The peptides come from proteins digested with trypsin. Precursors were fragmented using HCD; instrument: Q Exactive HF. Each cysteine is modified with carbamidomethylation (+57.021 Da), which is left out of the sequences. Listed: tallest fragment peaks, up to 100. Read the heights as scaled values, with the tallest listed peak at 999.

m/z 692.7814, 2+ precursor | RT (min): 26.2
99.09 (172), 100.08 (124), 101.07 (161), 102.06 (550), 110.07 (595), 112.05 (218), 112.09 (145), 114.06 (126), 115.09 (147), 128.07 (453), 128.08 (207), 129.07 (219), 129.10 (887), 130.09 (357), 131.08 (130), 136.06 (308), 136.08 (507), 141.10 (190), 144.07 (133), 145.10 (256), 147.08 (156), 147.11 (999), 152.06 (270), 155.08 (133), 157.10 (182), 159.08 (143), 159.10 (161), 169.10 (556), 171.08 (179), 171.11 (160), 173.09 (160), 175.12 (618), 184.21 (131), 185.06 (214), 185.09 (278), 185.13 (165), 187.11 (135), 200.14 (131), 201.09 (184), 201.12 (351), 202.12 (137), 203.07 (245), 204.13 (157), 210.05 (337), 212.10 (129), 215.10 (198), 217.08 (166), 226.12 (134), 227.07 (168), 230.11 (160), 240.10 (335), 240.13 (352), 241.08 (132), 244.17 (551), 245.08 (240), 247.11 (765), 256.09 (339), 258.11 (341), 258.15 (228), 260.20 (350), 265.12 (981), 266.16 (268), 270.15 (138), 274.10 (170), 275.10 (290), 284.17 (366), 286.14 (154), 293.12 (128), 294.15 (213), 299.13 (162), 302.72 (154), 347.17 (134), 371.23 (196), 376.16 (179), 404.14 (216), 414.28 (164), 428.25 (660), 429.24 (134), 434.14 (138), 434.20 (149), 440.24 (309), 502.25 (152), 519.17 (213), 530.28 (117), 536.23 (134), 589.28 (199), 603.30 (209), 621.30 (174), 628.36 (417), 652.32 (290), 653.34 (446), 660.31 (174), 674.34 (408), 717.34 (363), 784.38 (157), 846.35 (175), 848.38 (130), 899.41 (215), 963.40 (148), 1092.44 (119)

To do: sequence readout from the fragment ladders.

The precursor, m/z 692.7814 with charge state 2+, has neutral mass 1383.548 Da.

y ions: C-terminus first, starting mass water plus a proton (19.018):
y1 147.11: +128.09 = K
y2 284.17: +137.06 = H
y4 502.25: +218.08 = a gap (could be A + M(+15.99), or M + S, in either order)
y5 589.28: +87.03 = S
y6 660.31: +71.03 = A
y7 717.34: +57.03 = G
y8 848.38: +131.04 = M
y9 963.40: +115.02 = D
y10 1092.44: +129.04 = E
Subtracting the last y ion from MH+: 292.12 = a gap (could be E + Y, in either order)

So far the sequence reads {292.12}EDMGAS{218.08}HK, with masses in place of the unread parts.

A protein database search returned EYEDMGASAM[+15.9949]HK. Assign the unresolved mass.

- EY: calculated 292.106, observed 292.12
- AM[+15.9949]: calculated 218.073, observed 218.08
Peptide mass: 1383.544 Da (calculated).

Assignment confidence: 99%
Fragment matches:
147.11 → y1+
265.12 → a2+
129.10 → y1-H2O+
110.07 → imm(H)
102.06 → a1+
136.08 → imm(Y)
653.34 → y7-CH4SO+
284.17 → y2+
717.34 → y7+
130.09 → y1-NH3+
275.10 → b2-H2O+
266.16 → y2-H2O+
404.14 → b3-H2O+
899.41 → y9-CH4SO+
519.17 → b4-H2O+
589.28 → y5+
660.31 → y6+
230.11 → int ASA
784.38 → y8-CH4SO+
502.25 → y4+
963.40 → y9+
848.38 → y8+
212.10 → int ASA-H2O
293.12 → b2+
1092.44 → y10+